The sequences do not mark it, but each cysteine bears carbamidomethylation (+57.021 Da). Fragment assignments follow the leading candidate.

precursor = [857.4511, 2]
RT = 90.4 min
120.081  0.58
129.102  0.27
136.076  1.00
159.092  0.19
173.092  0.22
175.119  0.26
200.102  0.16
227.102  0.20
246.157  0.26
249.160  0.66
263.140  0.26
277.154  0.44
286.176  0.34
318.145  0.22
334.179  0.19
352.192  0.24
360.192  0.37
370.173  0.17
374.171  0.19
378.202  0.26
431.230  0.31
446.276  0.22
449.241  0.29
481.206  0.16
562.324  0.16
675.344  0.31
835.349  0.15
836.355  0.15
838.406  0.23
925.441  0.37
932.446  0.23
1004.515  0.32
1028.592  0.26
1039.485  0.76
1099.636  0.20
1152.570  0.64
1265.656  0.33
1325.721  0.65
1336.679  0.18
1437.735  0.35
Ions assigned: {"446.276": "y3", "675.344": "y6", "838.406": "y7", "925.441": "y8", "1039.485": "y9", "1152.570": "y10", "1265.656": "y11", "1336.679": "y12", "1437.735": "y13", "277.154": "b2", "378.202": "b3", "449.241": "b4", "562.324": "b5", "129.102": "y1-H2O", "360.192": "b3-H2O", "431.230": "b4-H2O", "249.160": "a2", "173.092": "internal TA", "286.176": "internal TAL", "136.076": "Y immonium", "159.092": "W immonium"}
First choice: IYTALLNSYGGDWLK
Confidence: probable, 90%
Other candidates: none
PTMs: none | Molecular formula: C81H120N18O23 | Precursor error: +6.0 ppm | Backbone bonds with an ion: 9 of 14 | Protein's organism: Myxococcus xanthus | Measured neutral mass: 1712.888 Da | Stretches of unproven order: I1-Y2, G10-D12, W13-K15

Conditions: The sample is from Myxococcus xanthus DK 1622. Conditions of this sample: strain: DK1622 derivative. Protease used: trypsin. Acquired on Q Exactive.